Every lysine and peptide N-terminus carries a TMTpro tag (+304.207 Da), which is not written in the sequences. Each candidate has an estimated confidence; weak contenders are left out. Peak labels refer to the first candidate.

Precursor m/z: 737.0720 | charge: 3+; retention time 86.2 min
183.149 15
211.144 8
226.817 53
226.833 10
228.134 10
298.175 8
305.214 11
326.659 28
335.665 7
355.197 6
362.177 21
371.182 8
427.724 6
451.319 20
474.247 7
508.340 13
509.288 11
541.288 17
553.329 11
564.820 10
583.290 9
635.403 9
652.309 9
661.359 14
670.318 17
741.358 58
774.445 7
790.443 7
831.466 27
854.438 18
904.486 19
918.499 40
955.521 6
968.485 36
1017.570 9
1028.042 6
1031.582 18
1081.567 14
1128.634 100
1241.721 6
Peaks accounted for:
internal LP-CO: 183.15
internal LP: 211.14
internal LN: 228.13
internal PLS: 298.18
cleaved tag: 305.21
internal PLSG: 355.20
y11++: 564.82
b2: 583.29
b3-H2O: 652.31
y6: 661.36
b3: 670.32
b4: 741.36
y7: 774.45
b5-CH4SO: 790.44
y8: 831.47
b5: 854.44
b6-CH4SO: 904.49
y9: 918.50
b6: 968.49
b7-CH4SO: 1017.57
y10: 1031.58
b7: 1081.57
y11: 1128.63
y12: 1241.72
Shortlist:
* M[Oxidation]MSALNLPLSGIQSTLGR (prob. 60%)
* MM[Oxidation]SALNLPLSGIQSTLGR (prob. 40%)
Too few site-determining ions to place the modification firmly.
Observed mass: 2208.194 Da

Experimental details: Cleaved with trypsin. The measurements were made on Orbitrap Fusion Lumos.